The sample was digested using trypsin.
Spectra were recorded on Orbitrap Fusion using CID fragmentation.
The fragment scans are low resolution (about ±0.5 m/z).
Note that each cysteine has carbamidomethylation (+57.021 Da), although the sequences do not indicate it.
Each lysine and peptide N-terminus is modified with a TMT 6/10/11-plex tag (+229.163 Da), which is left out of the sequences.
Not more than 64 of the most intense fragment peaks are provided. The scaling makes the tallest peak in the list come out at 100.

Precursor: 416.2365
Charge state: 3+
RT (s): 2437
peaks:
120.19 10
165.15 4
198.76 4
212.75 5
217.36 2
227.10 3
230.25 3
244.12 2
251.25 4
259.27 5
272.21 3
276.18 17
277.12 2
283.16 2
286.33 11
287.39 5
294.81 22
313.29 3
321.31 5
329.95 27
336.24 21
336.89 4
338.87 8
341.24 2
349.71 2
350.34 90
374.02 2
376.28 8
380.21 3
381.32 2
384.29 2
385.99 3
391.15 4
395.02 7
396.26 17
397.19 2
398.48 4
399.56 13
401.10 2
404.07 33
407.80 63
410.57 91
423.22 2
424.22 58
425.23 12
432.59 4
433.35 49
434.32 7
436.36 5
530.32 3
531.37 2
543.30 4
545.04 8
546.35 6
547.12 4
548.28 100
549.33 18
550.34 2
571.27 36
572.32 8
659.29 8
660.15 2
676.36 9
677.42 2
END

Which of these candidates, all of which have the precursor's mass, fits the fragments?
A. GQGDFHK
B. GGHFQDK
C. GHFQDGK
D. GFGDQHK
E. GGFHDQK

Answer: C
b and y ions with a match: 4 for A, 3 for B, 14 for C, 5 for D and 3 for E.

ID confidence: 0.99
Annotation: 376.28 (y_1) | 433.35 (y_2) | 548.28 (y_3) | 676.36 (y_4) | 338.87 (y_4++) | 424.22 (b_2) | 571.27 (b_3) | 286.33 (b_3++) | 350.34 (b_4++) | 407.80 (b_5++) | 436.36 (b_6++) | 530.32 (y_3-H2O) | 659.29 (y_4-NH3) | 259.27 (a_1) | 396.26 (a_2) | 543.30 (a_3) | 410.57 (precursor-H2O+++) | 120.19 (imm F) | 425.23 (b_2 iso1) | 434.32 (y_2 iso1) | 549.33 (y_3 iso1) | 572.32 (b_3 iso1) | 660.15 (y_4-NH3 iso1) | 677.42 (y_4 iso1)